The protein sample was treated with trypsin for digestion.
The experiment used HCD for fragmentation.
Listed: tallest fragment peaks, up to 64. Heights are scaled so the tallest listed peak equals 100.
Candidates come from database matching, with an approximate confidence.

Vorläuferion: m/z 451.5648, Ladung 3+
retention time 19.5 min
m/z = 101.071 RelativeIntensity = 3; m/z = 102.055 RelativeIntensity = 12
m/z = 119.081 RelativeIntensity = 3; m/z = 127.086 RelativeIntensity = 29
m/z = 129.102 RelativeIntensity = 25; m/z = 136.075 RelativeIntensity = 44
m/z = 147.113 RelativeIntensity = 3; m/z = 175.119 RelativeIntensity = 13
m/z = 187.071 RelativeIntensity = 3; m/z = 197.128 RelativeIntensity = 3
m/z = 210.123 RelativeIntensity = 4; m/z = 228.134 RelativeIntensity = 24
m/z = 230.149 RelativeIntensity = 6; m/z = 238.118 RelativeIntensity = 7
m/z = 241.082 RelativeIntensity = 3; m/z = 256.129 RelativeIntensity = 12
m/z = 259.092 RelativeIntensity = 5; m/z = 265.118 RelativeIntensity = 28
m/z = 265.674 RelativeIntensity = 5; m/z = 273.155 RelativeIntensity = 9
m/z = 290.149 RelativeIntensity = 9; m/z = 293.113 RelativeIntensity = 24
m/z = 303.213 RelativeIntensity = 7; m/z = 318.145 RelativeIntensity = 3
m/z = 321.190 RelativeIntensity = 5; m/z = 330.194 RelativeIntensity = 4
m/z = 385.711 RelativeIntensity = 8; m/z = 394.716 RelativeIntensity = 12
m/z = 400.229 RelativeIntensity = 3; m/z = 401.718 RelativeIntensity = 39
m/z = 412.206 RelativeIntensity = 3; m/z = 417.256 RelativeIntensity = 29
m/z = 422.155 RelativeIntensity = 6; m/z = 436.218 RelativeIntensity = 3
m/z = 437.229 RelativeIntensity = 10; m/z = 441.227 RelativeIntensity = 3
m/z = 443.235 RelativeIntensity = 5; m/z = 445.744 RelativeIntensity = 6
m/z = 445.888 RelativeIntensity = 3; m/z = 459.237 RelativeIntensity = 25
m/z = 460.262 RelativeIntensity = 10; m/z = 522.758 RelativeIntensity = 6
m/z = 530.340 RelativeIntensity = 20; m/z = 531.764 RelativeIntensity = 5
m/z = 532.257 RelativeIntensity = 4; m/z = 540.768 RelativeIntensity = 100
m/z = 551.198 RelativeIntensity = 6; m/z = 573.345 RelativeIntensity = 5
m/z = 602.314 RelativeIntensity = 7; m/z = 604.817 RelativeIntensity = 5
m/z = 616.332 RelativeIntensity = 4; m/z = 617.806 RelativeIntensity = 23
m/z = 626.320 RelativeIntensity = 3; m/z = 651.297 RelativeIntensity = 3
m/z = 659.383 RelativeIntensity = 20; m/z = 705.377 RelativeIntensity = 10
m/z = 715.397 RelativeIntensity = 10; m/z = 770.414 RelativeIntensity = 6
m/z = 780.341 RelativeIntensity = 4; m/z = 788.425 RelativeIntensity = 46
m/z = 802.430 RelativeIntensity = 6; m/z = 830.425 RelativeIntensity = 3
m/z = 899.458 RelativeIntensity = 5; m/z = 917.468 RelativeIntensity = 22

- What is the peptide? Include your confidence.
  {"[Carbamyl]-TKYEEEINKR": "firm, 98%"}

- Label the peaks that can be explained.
  m/z 102.055: imm(E)
m/z 136.075: imm(Y)
m/z 175.119: y1
m/z 228.134: IN internal
m/z 241.082: EE-H2O internal
m/z 256.129: b2-NH3
m/z 259.092: EE internal
m/z 265.118: YE-CO internal
m/z 265.674: y4++
m/z 273.155: b2
m/z 293.113: YE internal
m/z 303.213: y2
m/z 321.190: y5-H2O++
m/z 330.194: y5++
m/z 385.711: y6-H2O++
m/z 394.716: y6++
m/z 400.229: y3-NH3
m/z 417.256: y3
m/z 422.155: YEE internal
m/z 436.218: b3
m/z 445.888: parent-NH3+++
m/z 459.237: y7++
m/z 530.340: y4
m/z 531.764: y8-H2O++
m/z 532.257: y8-NH3++
m/z 540.768: y8++
m/z 551.198: YEEE internal
m/z 604.817: y9++
m/z 659.383: y5
m/z 770.414: y6-H2O
m/z 788.425: y6
m/z 899.458: y7-H2O
m/z 917.468: y7

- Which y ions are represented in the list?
  y1, y2, y3, y4, y5, y6, y7, y8 and y9.

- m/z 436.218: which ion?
  It is b3 at m/z 436.218: the first 3 residues (TKY), charge 1+.

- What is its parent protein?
  Keratin, type II cytoskeletal 4 (KRT4, P19013), residues 225 to 234.

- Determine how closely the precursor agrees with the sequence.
  Error in ppm: -0.5 (calculated m/z 451.5650).